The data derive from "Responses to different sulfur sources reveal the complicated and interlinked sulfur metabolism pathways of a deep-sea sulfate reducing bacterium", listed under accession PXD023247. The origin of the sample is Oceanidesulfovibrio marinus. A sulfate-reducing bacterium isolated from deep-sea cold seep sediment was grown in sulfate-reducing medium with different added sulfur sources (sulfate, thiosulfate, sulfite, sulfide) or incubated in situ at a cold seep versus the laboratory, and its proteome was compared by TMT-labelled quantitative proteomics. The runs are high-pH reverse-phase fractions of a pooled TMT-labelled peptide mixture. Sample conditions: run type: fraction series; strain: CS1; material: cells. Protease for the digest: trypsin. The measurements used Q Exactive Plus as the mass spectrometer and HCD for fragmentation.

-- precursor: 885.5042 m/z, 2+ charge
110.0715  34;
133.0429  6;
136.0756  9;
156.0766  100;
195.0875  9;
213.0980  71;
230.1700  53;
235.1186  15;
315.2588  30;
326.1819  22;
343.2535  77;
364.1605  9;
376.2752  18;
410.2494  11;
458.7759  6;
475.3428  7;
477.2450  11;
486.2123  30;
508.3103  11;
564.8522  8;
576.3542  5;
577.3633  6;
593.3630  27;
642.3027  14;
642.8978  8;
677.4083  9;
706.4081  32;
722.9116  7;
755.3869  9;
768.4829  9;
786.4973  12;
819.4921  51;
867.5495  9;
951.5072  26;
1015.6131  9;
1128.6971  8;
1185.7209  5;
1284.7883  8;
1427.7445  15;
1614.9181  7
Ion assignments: 156.0766 [y1 +H] | 213.0980 [y2 +G] | 326.1819 [y3 +L] | 486.2123 [y4 +C(+57.02)] | 642.3027 [y6 +GV] | 755.3869 [y7 +L] | 951.5072 [y9 +PV] | 1427.7445 [y13] | 343.2535 [b1 +(+229.16)-L] | 577.3633 [b3 +PH] | 706.4081 [b4 +E] | 819.4921 [b5 +I] | 1015.6131 [b7 +PV] | 508.3103 [b7++] | 1128.6971 [b8 +L] | 564.8522 [b8++] | 1185.7209 [b9 +G] | 593.3630 [b9++] | 1284.7883 [b10 +V] | 642.8978 [b10++] | 722.9116 [b11++ +C(+57.02)] | 1614.9181 [b13 +LG] | 195.0875 [y2-H2O] | 315.2588 [a1] | 235.1186 [int. PH] | 364.1605 [int. PHE] | 477.2450 [int. PHEI] | 110.0715 [imm. H] | 133.0429 [imm. C(cam)] | 230.1700 [tag ion]
Sequence: (+229.16)-LPHEIPVLGVC(+57.02)LGH - 0.99
Matched intensity: 88% | Bond coverage: 11 of 13 | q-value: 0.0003 | Protein: Aminodeoxychorismate/anthranilate synthase component II (DQK91_05020, A0A6P1ZJX3) | Location: 70-83 | Order taken from the database: P2-H3, P6-V7